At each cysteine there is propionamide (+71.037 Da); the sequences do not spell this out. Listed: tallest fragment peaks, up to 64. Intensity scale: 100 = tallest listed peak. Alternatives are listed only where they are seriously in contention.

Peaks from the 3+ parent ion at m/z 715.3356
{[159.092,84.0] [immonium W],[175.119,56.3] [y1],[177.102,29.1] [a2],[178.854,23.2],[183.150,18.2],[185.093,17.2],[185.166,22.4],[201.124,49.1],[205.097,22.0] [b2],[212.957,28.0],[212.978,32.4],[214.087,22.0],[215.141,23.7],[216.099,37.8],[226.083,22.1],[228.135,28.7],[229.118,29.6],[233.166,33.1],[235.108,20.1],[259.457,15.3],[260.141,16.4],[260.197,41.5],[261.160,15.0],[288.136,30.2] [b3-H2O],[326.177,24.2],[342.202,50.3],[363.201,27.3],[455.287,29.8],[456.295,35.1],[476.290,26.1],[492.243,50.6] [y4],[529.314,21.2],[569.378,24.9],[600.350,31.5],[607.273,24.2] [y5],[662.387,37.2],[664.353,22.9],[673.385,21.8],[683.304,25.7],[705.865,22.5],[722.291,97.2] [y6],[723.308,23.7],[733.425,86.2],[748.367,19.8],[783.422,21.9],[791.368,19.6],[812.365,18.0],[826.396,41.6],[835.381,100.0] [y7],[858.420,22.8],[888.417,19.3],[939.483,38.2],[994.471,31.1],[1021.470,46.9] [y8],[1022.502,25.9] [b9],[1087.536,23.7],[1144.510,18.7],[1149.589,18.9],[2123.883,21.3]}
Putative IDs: {"GFTTCILTNTWLDDSTER": "90%"}
Modifications: only the fixed ones
Error: -2.0 ppm
Backbone bonds with an ion: 8 of 17
Precursor neutral mass: 2142.985 Da
Stretches of unproven order: G1-F2, T3-N9, S15-E17

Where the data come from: Species sampled: Bos taurus. The sample: strain: German Holstein; material: kidney cortex and medulla; medium: total mixed ration, 15% crude protein. The enzyme used for digestion was trypsin. Instrument = Q Exactive HF.